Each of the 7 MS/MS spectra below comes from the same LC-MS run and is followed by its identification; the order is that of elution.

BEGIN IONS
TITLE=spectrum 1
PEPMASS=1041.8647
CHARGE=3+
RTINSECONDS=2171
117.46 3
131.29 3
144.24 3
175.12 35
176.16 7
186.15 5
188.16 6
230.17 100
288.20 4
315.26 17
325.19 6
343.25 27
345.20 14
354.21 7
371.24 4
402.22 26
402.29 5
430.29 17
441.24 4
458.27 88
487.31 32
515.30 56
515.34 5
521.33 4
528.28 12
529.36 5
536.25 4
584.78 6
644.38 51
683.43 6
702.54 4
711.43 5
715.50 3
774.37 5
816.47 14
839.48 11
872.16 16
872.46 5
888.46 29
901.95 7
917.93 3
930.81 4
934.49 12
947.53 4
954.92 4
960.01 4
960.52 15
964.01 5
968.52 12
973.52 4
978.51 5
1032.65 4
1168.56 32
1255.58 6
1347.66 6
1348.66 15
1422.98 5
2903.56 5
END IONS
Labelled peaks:
- 230.17: intact tag
- 458.27: y4+
- 644.38: b4+
- 175.12: y1+
- 1168.56: y11+
- 888.46: y14++
- 343.25: b1+
- 430.29: b2+
- 315.26: a1+
- 1348.66: b11+ M+1
- 934.49: b13++
- 354.21: y3-NH3+
- 1255.58: y12+
- 1347.66: b11+
- 584.78: y11++
- 529.36: b3+
- 774.37: y7+
- 872.46: b6+
- 402.29: a2+
- 441.24: y4-NH3+
- 521.33: YK(tmt) internal
- 371.24: y3+
- 973.52: b7+
- 536.25: y10++
Candidate: (tmt)-LSVDNNTSATDYK(tmt)SPPAENSDSPVR as its M+1 isotope
Confidence in the match: near certain, 99%
Competing matches: none in contention
Molecular formula: C126[13C]8H214N34[15N]2O49; Residues whose order the peaks leave open: S8-D11, Y12-K13, P16-E18, N19-D21, P23-V24

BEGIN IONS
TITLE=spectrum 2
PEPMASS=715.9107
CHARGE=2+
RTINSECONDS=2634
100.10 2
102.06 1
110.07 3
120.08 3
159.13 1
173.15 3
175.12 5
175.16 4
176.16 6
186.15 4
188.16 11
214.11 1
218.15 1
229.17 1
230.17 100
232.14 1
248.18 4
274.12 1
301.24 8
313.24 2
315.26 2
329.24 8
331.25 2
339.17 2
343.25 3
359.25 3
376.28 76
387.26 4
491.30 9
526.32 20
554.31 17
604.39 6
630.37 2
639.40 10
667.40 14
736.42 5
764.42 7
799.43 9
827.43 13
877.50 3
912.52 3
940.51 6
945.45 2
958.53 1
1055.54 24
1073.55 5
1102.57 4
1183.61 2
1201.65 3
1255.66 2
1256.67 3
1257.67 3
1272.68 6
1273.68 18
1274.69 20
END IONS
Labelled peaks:
- 230.17: intact tag
- 376.28: y1+
- 1055.54: b8+
- 526.32: a4+
- 554.31: b4+
- 667.40: b5+
- 827.43: b6+
- 639.40: a5+
- 491.30: y2+
- 799.43: a6+
- 301.24: a1+
- 329.24: b1+
- 764.42: y4+
- 604.39: y3+
- 940.51: b7+
- 1102.57: y8+
- 877.50: y5+
- 912.52: a7+
- 359.25: y1-NH3+
- 339.17: D(-h2o)GAL internal
- 274.12: LC(cam) internal
Candidate: (tmt)-VD(-h2o)GALC(cam)LDK(tmt)
Confidence in the match: very likely, 85%
Competing matches: none in contention
Molecular formula: C57[13C]8H109N13[15N]2O18S; Residues whose order the peaks leave open: D2-A4

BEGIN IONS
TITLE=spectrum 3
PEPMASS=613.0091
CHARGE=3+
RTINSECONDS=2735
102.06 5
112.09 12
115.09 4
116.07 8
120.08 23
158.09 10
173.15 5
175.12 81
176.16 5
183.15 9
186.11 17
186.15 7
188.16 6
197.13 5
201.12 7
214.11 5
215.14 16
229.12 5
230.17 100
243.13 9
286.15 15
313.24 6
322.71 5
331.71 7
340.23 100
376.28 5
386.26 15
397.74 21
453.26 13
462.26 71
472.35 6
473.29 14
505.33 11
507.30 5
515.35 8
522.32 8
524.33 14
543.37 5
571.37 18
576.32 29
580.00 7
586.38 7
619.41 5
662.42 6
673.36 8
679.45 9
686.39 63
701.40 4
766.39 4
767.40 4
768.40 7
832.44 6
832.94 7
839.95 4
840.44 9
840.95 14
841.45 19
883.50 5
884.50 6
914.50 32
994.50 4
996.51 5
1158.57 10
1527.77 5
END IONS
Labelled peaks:
- 230.17: intact tag
- 340.23: y3++
- 175.12: y1+
- 462.26: y5++
- 686.39: b3+
- 914.50: b5+
- 576.32: y7++
- 120.08: F immonium
- 397.74: y4++
- 571.37: b2+
- 453.26: y5-H2O++
- 112.09: R-NH3 immonium
- 505.33: FK(tmt) internal
- 1158.57: b7+
- 158.09: y1-NH3+
- 679.45: y3+
- 515.35: y2-NH3+
- 201.12: DI-CO internal
- 331.71: y3-NH3++
- 662.42: y3-NH3+
- 229.12: DI internal
- 543.37: a2+
- 102.06: E immonium
Candidate: (tmt)-LK(succ)DIDEDFK(tmt)R
Confidence in the match: very likely, 90%
Competing matches: none in contention
Molecular formula: C76[13C]8H135N17[15N]2O26; Residues whose order the peaks leave open: L1-K2, I4-D5, F8-K9

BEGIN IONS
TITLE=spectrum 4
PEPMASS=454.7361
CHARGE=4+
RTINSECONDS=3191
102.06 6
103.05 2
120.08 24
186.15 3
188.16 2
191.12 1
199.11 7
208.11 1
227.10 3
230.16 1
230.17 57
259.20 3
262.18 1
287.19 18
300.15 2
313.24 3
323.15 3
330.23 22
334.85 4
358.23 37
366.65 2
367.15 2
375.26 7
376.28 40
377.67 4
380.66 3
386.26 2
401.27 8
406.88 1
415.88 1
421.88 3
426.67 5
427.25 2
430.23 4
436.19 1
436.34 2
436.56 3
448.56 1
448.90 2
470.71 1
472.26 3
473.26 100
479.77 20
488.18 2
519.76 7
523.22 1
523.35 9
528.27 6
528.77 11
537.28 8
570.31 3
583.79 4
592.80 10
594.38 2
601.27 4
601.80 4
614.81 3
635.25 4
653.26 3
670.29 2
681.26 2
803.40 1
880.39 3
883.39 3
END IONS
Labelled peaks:
- 473.26: b3+
- 230.17: intact tag
- 376.28: y1+
- 358.23: b2+
- 120.08: F immonium
- 330.23: a2+
- 287.19: b1+
- 523.35: y2+
- 199.11: PE-CO internal
- 102.06: E immonium
- 227.10: PE internal
- 570.31: b4+
- 614.81: y9-H2O++
- 259.20: a1+
- 594.38: y3+
- 262.18: y2++
Candidate: (tmt)-GADPEDVITGAFK(tmt) and a calcium ion in place of two protons (+37.947 Da), position not fixed by the fragments
Confidence in the match: very likely, 90%
Competing matches: none in contention

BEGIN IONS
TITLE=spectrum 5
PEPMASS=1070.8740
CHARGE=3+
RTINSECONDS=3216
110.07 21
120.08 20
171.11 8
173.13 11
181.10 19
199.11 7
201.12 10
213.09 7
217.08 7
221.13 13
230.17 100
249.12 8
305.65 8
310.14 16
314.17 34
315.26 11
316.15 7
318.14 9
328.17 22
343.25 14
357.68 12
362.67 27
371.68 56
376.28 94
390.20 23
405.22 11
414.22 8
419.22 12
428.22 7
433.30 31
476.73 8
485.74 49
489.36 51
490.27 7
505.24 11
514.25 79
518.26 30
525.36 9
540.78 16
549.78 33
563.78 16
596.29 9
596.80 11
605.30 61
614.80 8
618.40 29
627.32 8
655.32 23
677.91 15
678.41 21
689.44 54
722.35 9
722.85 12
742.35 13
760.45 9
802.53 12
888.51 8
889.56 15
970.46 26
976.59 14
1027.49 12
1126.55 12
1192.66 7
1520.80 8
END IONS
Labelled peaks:
- 230.17: intact tag
- 376.28: y1+
- 514.25: b7++
- 605.30: b9-H2O++
- 371.68: b4++
- 689.44: y4+
- 489.36: y2+
- 485.74: b6++
- 518.26: b2+
- 618.40: y3+
- 362.67: b4-H2O++
- 970.46: b6+
- 390.20: b1+
- 655.32: b3+
- 328.17: b3++
- 110.07: H immonium
- 120.08: F immonium
- 181.10: PT-H2O internal
- 563.78: b8++
- 889.56: y6+
- 976.59: y7+
- 742.35: b4+
- 221.13: TF-CO internal
- 1126.55: b8+
- 1027.49: b7+
- 722.85: b11-NH3++
- 419.22: b5-H2O++
- 802.53: y5+
- 505.24: b7-H2O++
- 173.13: SL-CO internal
- 201.12: SL internal
- 722.35: b11-H2O++
- 476.73: b6-H2O++
- 171.11: PT-CO internal
- 627.32: a3+
- 249.12: TF internal
- 428.22: b5++
- 490.27: a2+
- 213.09: DP internal
- 1192.66: y9+
- 316.15: SLD internal
- 217.08: ES internal
- 199.11: PT internal
Candidate: (tmt)-C(cam)QHSLDGVTFSLDPTESESSIAELK(tmt) as its M+2 isotope
Confidence in the match: near certain, 99%
Competing matches: none in contention
Molecular formula: C132[13C]8H224N32[15N]2O49S; Residues whose order the peaks leave open: T9-E16, S17-E18

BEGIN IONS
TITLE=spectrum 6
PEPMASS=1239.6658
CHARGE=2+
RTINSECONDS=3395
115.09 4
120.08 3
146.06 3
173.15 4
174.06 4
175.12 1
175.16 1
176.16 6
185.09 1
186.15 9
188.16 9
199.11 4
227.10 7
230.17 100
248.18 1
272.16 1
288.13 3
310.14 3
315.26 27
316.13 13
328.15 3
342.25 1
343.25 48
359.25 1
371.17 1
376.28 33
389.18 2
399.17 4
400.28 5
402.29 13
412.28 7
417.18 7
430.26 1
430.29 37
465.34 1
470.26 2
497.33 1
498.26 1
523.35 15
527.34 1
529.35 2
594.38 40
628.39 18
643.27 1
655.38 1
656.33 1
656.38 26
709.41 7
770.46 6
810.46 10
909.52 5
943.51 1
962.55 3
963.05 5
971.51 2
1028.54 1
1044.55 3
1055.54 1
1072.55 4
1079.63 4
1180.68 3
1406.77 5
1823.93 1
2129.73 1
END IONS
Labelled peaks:
- 230.17: intact tag
- 343.25: b1+
- 594.38: y3+
- 430.29: b2+
- 376.28: y1+
- 315.26: a1+
- 656.38: b4+
- 628.39: a4+
- 523.35: y2+
- 402.29: a2+
- 316.13: PW(diox) internal
- 810.46: y5+
- 227.10: PE internal
- 417.18: PW(diox)T internal
- 709.41: y4+
- 412.28: b2-H2O+
- 1406.77: y11+
- 909.52: y6+
- 1079.63: y8+
- 199.11: TP internal
- 399.17: PW(diox)T-H2O internal
- 1072.55: b7+
- 1180.68: y9+
- 288.13: PW(diox)-CO internal
- 120.08: F immonium
- 310.14: TPE-H2O internal
- 328.15: TPE internal
- 971.51: b6+
- 498.26: PETGL internal
- 943.51: a6+
- 527.34: b3+
- 643.27: PEPW(diox)T internal
- 185.09: SP internal
- 272.16: TGL internal
- 359.25: y1-NH3+
Candidate: (tmt)-LSPEPW(diox)TPETGLVTDAFK(tmt)
Confidence in the match: very likely, 85%
Competing matches: none in contention
Molecular formula: C108[13C]8H178N22[15N]2O35; Residues whose order the peaks leave open: P5-W6, P8-E9, G11-L12

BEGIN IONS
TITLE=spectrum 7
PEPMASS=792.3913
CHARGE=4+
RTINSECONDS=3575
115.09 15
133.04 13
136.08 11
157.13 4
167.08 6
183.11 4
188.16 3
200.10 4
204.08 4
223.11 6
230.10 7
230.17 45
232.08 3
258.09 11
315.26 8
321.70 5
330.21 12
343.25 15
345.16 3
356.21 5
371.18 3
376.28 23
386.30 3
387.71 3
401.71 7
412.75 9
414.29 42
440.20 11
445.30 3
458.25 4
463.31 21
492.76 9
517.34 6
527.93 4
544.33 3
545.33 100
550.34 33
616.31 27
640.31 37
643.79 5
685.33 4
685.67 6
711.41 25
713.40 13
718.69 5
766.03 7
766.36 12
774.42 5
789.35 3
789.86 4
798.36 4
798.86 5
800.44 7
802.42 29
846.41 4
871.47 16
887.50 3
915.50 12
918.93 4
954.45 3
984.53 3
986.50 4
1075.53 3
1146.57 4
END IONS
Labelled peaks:
- 545.33: b3+
- 230.17: intact tag
- 414.29: b2+
- 550.34: y3+
- 802.42: b5+
- 376.28: y1+
- 463.31: y2+
- 871.47: y6+
- 343.25: b1+
- 713.40: y4+
- 133.04: C(cam) immonium
- 915.50: b6+
- 136.08: Y immonium
- 258.09: PC(cam) internal
- 315.26: a1+
- 800.44: y5+
- 230.10: PC(cam)-CO internal
- 517.34: a3+
- 774.42: a5+
- 798.86: y12++ M+1
- 643.79: y9++
- 798.36: y12++
- 789.86: y12-H2O++ M+1
- 200.10: AGA internal
- 918.93: y15++
- 204.08: C(cam)A-CO internal
- 1146.57: b8+
- 445.30: y2-H2O+
- 371.18: PC(cam)L internal
- 232.08: C(cam)A internal
- 887.50: a6+
- 1075.53: b7+
- 345.16: LC(cam)A internal
- 954.45: y16++
- 386.30: a2+
- 789.35: y12-H2O++
Candidate: (tmt)-IAMPC(cam)LC(cam)AIAGALPPDYVDASYSSK(tmt), carrying a calcium ion in place of two protons (+37.947 Da) at an undetermined site
Confidence in the match: very likely, 90%
Competing matches: none in contention

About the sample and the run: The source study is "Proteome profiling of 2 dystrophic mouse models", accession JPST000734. Sample source (organism): Mus musculus. The proteins had been digested by trypsin. Acquired on Q Exactive with HCD.